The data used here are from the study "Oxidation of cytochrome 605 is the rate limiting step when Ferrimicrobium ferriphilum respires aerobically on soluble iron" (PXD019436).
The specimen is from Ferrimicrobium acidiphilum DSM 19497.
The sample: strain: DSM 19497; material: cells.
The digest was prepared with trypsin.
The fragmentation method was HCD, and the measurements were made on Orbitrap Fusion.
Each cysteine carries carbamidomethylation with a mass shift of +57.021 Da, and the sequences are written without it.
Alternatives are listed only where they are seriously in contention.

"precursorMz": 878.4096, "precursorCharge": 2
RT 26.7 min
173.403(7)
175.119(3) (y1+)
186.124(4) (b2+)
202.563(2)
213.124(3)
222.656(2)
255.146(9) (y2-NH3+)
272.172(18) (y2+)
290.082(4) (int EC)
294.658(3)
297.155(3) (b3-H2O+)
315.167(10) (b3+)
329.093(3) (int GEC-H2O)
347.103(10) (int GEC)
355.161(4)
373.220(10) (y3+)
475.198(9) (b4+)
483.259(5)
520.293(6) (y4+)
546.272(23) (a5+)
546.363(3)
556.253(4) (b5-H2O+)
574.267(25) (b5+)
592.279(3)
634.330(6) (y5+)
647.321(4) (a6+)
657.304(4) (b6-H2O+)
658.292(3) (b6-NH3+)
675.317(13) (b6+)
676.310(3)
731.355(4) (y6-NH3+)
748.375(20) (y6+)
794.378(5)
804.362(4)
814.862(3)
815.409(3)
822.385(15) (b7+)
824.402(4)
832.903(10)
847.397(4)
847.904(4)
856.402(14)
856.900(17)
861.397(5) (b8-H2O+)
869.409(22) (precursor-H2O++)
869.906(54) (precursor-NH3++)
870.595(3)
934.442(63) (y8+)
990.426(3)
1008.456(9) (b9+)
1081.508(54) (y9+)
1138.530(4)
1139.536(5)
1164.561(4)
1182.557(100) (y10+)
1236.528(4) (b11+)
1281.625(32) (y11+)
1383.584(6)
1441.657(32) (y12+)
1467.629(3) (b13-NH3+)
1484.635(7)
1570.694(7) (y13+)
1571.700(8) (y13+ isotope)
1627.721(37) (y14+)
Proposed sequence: KGECVTFGENNFTPR
Estimated confidence: 0.99
PTMs: only the fixed ones; Formula: C75H114N22O25S; Theoretical neutral mass: 1754.8046 Da; Measured neutral mass: 1754.805 Da